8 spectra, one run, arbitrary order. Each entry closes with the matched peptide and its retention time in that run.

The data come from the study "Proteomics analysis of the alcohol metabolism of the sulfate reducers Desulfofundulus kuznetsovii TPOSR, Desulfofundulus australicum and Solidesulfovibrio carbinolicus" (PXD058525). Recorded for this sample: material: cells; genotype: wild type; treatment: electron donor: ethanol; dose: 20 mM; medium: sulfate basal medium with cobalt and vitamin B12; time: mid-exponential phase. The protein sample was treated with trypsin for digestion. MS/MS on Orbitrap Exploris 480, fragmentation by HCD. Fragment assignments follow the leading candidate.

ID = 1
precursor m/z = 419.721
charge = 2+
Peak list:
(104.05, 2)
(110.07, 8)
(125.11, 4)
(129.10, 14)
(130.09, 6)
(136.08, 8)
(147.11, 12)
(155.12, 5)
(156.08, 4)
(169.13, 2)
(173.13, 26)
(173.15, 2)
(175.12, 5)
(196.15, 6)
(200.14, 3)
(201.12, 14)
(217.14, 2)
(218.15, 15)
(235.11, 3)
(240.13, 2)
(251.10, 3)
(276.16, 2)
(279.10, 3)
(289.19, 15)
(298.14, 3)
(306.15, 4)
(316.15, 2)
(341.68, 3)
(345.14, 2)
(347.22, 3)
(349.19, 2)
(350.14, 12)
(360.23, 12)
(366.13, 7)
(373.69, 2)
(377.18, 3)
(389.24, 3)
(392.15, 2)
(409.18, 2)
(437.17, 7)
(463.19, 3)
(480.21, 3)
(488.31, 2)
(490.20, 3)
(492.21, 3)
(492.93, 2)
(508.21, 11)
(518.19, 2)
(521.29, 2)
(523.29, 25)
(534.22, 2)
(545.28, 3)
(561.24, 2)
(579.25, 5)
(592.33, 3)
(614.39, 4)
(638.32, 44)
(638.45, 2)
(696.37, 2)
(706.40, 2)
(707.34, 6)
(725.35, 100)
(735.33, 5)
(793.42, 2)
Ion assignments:
129.10 → y1-H2O+
130.09 → y1-NH3+
136.08 → Imm-Y
147.11 → y1+
173.13 → a2+
200.14 → y2-H2O+
201.12 → b2+
218.15 → y2+
235.11 → internal YA
251.10 → internal DY-CO
279.10 → internal DY
289.19 → y3+
298.14 → b3-H2O+
306.15 → internal YAA
316.15 → b3+
350.14 → internal DYA
360.23 → y4+
366.13 → internal SDY
377.18 → internal YAAA
437.17 → internal SDYA
523.29 → y5+
638.32 → y6+
707.34 → y7-H2O+
725.35 → y7+
Peptide: LSDYAAAK
Match confidence: almost certain, 99%
Retention time: 9.0 min

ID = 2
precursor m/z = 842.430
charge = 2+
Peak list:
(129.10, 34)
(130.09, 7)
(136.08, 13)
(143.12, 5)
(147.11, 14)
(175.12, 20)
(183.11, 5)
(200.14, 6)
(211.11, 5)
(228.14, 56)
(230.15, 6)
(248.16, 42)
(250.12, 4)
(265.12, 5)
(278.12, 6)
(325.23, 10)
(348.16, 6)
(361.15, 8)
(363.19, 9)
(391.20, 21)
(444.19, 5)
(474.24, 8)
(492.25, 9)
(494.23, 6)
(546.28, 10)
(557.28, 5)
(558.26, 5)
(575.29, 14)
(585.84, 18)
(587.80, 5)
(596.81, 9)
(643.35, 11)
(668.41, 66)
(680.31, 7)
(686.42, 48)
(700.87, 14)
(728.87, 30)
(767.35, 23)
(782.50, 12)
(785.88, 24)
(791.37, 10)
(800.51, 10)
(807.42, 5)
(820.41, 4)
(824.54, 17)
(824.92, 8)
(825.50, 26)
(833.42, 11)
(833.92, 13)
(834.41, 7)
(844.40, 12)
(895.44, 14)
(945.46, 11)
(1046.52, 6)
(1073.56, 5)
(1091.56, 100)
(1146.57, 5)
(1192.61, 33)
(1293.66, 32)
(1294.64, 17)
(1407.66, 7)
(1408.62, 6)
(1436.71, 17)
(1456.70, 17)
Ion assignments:
129.10 → y1-H2O+
130.09 → y1-NH3+
136.08 → Imm-Y
147.11 → y1+
200.14 → a2+
211.11 → b2-NH3+
228.14 → b2+
230.15 → y2-H2O+
248.16 → y2+
250.12 → internal NY-CO
265.12 → internal YT
278.12 → internal NY
325.23 → internal PVK
363.19 → y3+
391.20 → b3+
474.24 → b4-H2O+
492.25 → b4+
494.23 → y4+
546.28 → y9++
575.29 → b5-H2O+
587.80 → y10-H2O++
596.81 → y10++
680.31 → y5+
728.87 → y12++
767.35 → y6+
785.88 → y13++
833.42 → precursor-H2O++
833.92 → precursor-NH3++
895.44 → y7+
1073.56 → y9-H2O+
1091.56 → y9+
1192.61 → y10+
1293.66 → y11+
1436.71 → b12+
1456.70 → y12+
Peptide: INYTTPVKSWMDTK
Match confidence: almost certain, 99%
Retention time: 26.1 min

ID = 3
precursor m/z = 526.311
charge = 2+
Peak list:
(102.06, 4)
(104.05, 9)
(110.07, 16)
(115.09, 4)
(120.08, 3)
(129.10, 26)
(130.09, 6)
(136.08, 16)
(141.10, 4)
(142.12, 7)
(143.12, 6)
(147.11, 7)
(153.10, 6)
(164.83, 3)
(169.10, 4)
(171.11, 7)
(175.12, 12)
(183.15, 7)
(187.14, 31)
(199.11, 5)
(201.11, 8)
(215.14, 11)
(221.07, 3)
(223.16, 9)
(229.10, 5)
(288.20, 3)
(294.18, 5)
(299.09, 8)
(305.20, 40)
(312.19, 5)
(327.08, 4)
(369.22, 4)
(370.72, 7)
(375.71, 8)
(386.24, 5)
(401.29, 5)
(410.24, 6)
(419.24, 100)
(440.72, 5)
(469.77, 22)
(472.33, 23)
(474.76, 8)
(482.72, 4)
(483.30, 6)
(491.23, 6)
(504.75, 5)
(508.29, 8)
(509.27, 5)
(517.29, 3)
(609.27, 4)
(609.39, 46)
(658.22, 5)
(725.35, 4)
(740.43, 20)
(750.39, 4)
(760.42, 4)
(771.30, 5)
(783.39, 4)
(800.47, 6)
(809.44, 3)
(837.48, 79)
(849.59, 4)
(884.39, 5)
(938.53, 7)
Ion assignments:
104.05 → Imm-M
110.07 → Imm-H
171.11 → internal TP-CO
175.12 → y1+
187.14 → a2+
199.11 → internal TP
201.11 → internal PM-CO
215.14 → b2+
229.10 → internal PM
288.20 → y2+
294.18 → b3-H2O+
305.20 → y5++
312.19 → b3+
370.72 → y6++
401.29 → y3+
419.24 → y7++
469.77 → y8++
472.33 → y4+
609.39 → y5+
740.43 → y6+
837.48 → y7+
938.53 → y8+
Peptide: ITPMHAILR
Match confidence: almost certain, 99%
Retention time: 18.1 min

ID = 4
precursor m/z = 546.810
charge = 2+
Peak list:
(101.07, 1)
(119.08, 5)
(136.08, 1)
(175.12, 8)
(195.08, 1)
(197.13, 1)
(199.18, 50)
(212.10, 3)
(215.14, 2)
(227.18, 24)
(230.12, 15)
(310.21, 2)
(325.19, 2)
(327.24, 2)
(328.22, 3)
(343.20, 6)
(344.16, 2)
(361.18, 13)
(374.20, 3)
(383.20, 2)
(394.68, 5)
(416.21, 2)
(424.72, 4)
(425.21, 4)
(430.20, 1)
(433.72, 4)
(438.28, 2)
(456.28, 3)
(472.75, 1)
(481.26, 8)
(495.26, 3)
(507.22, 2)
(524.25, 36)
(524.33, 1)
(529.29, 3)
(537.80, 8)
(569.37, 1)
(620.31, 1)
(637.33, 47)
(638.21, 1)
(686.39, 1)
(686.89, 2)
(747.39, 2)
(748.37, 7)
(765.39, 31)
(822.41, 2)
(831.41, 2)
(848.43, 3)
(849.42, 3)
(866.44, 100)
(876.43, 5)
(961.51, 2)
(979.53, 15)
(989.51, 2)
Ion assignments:
101.07 → Imm-Q
136.08 → Imm-Y
175.12 → y1+
197.13 → internal LT-H2O
199.18 → a2+
212.10 → internal TQ-H2O
215.14 → internal LT
227.18 → b2+
230.12 → internal TQ
310.21 → b3-H2O+
325.19 → internal LTQ-H2O
328.22 → b3+
343.20 → internal LTQ
344.16 → y3-NH3+
361.18 → y3+
374.20 → y6-H2O++
383.20 → y6++
424.72 → y7-H2O++
425.21 → y7-NH3++
433.72 → y7++
438.28 → b4-H2O+
456.28 → b4+
481.26 → y8-H2O++
507.22 → y4-NH3+
524.25 → y4+
537.80 → precursor-H2O++
569.37 → b5+
620.31 → y5-NH3+
637.33 → y5+
747.39 → y6-H2O+
748.37 → y6-NH3+
765.39 → y6+
848.43 → y7-H2O+
849.42 → y7-NH3+
866.44 → y7+
961.51 → y8-H2O+
979.53 → y8+
Peptide: LLTQLYGER
Match confidence: almost certain, 99%
Retention time: 23.7 min

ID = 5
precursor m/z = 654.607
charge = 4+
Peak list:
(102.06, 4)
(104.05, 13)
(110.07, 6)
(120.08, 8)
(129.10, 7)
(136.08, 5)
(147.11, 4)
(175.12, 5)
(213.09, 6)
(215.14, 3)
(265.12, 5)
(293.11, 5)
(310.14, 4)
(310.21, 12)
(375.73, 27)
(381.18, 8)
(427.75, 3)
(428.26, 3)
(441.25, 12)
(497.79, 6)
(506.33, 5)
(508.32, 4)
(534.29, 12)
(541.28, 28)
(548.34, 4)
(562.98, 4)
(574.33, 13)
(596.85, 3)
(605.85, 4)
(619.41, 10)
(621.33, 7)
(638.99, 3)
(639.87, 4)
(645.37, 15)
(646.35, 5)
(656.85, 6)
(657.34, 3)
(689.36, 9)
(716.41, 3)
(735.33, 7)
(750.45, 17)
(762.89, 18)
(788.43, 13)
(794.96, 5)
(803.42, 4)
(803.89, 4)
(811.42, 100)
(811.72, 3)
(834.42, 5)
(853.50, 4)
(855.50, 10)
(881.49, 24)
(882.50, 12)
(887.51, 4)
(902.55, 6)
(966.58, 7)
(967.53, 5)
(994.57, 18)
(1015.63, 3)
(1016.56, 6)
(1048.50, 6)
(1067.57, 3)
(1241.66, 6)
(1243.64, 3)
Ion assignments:
102.06 → Imm-E
104.05 → Imm-M
110.07 → Imm-H
120.08 → b2-NH3++
175.12 → y1+
213.09 → internal PD
310.14 → internal PPD
310.21 → b5++
375.73 → b6++
381.18 → internal PPDA
441.25 → b7++
497.79 → b8++
506.33 → b4+
541.28 → y15+++
574.33 → y5+
619.41 → b5+
621.33 → y11++
656.85 → y12++
689.36 → y6+
750.45 → b6+
762.89 → y14++
788.43 → y7+
811.42 → y15++
853.50 → a7+
881.49 → b7+
887.51 → y8+
966.58 → a8+
994.57 → b8+
1241.66 → y11+
Peptide: VRHILMMLPPDAPQEVVDAAEKR
Match confidence: almost certain, 99%
Retention time: 29.4 min

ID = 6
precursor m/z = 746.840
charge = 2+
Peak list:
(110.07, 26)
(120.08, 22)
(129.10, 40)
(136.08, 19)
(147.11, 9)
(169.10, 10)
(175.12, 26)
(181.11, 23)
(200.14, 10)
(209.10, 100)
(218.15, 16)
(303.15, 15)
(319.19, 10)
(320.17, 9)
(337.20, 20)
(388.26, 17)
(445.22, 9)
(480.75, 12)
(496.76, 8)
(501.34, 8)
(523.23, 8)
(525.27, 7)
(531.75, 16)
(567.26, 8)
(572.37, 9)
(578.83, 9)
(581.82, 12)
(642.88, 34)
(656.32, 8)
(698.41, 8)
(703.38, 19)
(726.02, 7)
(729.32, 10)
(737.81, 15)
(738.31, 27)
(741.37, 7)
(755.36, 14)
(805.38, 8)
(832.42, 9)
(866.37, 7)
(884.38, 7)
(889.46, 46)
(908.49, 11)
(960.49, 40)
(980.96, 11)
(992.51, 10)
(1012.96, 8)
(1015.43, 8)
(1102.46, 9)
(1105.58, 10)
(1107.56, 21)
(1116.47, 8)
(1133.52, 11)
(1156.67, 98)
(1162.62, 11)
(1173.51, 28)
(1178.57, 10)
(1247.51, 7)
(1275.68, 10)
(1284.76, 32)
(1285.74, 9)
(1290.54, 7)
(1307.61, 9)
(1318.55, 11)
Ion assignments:
136.08 → Imm-Y
175.12 → y1+
303.15 → b2-NH3+
320.17 → b2+
523.23 → y4-NH3+
738.31 → b6+
755.36 → y6+
866.37 → b7+
884.38 → y7+
1015.43 → y8+
1102.46 → y9+
1116.47 → b9+
1173.51 → y10+
1247.51 → b10+
1318.55 → b11+
Peptide: YRASMEQSYMAR
Match confidence: almost certain, 99%
Likely co-fragmented peptide: HAKPSDSVVAIGIAK (2+), giving y1+ 147.11, b2+ 209.10, y2+ 218.15, b3+ 337.20, y4+ 388.26, y5+ 501.34, y6+ 572.37, b10+ 992.51, b12+ 1162.62
Retention time: 14.6 min

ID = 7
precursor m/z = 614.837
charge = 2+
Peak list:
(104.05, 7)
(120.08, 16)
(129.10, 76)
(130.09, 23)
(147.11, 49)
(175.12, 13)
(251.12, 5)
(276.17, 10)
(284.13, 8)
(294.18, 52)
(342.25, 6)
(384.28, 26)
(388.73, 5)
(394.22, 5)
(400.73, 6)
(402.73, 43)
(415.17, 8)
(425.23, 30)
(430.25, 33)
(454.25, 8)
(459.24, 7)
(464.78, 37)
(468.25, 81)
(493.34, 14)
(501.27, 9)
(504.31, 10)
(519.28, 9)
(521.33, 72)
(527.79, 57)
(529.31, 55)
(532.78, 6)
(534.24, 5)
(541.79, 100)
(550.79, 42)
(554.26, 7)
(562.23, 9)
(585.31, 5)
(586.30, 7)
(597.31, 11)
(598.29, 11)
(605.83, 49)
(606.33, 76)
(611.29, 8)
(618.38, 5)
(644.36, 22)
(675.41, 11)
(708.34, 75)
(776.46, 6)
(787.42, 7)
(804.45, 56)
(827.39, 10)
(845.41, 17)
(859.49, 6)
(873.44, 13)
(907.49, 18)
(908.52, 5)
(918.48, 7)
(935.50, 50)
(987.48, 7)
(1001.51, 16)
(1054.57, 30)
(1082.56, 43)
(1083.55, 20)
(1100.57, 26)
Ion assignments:
104.05 → Imm-M
120.08 → Imm-F
129.10 → y1-H2O+
130.09 → y1-NH3+
147.11 → y1+
276.17 → y2-H2O+
284.13 → internal PGE
294.18 → y2+
384.28 → b3+
394.22 → b7-NH3++
402.73 → b7++
415.17 → internal PGEM
425.23 → y3+
459.24 → b8-H2O++
468.25 → b8++
493.34 → a4+
504.31 → b4-NH3+
521.33 → b4+
532.78 → b9-H2O++
541.79 → b9++
550.79 → y9++
554.26 → y4+
605.83 → precursor-H2O++
606.33 → precursor-NH3++
611.29 → y5+
675.41 → b6+
708.34 → y6+
776.46 → a7+
787.42 → b7-NH3+
804.45 → b7+
827.39 → y7-H2O+
845.41 → y7+
918.48 → b8-NH3+
935.50 → b8+
1001.51 → y8+
1054.57 → a9+
1082.56 → b9+
1083.55 → y9-NH3+
1100.57 → y9+
Peptide: KVRHPGEMFK
Match confidence: almost certain, 99%
Retention time: 6.7 min

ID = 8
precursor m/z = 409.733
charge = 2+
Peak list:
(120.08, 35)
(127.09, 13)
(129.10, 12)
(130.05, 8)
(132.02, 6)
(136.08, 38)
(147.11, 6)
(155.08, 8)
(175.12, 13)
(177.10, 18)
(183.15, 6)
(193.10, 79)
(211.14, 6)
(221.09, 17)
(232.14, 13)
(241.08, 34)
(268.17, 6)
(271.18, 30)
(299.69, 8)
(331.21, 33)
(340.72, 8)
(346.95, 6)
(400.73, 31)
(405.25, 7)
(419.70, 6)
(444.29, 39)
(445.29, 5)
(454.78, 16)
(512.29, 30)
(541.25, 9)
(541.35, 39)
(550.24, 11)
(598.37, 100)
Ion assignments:
127.09 → internal GP-CO
136.08 → Imm-Y
155.08 → internal GP
175.12 → y1+
183.15 → internal PL-CO
193.10 → a2+
211.14 → internal PL
221.09 → b2+
232.14 → y2+
268.17 → internal GPL
271.18 → y5++
299.69 → y6++
331.21 → y3+
400.73 → precursor-H2O++
444.29 → y4+
541.35 → y5+
598.37 → y6+
Peptide: GYGPLVGR
Match confidence: almost certain, 99%
Retention time: 17.4 min